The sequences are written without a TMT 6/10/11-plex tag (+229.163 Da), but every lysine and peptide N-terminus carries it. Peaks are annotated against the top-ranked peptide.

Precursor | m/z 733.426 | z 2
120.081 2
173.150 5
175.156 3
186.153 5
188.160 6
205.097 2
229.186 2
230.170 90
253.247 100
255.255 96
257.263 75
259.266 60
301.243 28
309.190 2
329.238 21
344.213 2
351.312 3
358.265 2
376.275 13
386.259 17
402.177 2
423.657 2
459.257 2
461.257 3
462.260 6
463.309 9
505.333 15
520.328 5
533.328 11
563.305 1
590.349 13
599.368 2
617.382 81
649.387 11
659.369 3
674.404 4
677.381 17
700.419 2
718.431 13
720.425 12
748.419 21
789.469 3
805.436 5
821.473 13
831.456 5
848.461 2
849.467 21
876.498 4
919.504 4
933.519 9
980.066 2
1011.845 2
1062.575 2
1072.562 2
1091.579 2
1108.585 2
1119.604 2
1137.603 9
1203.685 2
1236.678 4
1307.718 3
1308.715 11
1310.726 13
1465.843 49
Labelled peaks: y1 +K at 376.28, y2 +S at 463.31, y3 +G at 520.33, y4 +P at 617.38, y5 +T at 718.43, y6 +A at 789.47, y7 +S at 876.50, y8 +G at 933.52, y10 +GF at 1137.60, b1 +V at 329.24, b2 +G at 386.26, b3 +F at 533.33, b4 +G at 590.35, b5 +S at 677.38, b6 +A at 748.42, b7 +T at 849.47, y4-H2O at 599.37, y5-H2O at 700.42, y9-H2O at 1062.58, y10-H2O at 1119.60, b5-H2O at 659.37, b7-H2O at 831.46, b10-H2O at 1072.56, a1 at 301.24, a2 at 358.27, a3 at 505.33, a5 at 649.39, a6 at 720.43, a7 at 821.47, parent at 1465.84, immonium F at 120.08, tag ion at 230.17
Peptide call: VGFGSATPGSK
Confidence in the match: 99%
Modified residues: only the fixed ones | Formula: C60[13C]8H110N14[15N]2O19 | Calculated mass: 1464.8342 Da | From protein: Fasciclin-like arabinogalactan protein 10 (KIW84_033783, A0A9D4XWT6) | Protein positions: 135-145 | Taxon: Pisum sativum

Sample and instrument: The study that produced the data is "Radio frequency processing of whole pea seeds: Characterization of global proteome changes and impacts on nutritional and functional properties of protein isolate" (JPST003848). The sample comes from Lathyrus oleraceus subsp. oleraceus. The sample: material: seed protein isolate. Cleaved with trypsin. Acquisition instrument: Q Exactive.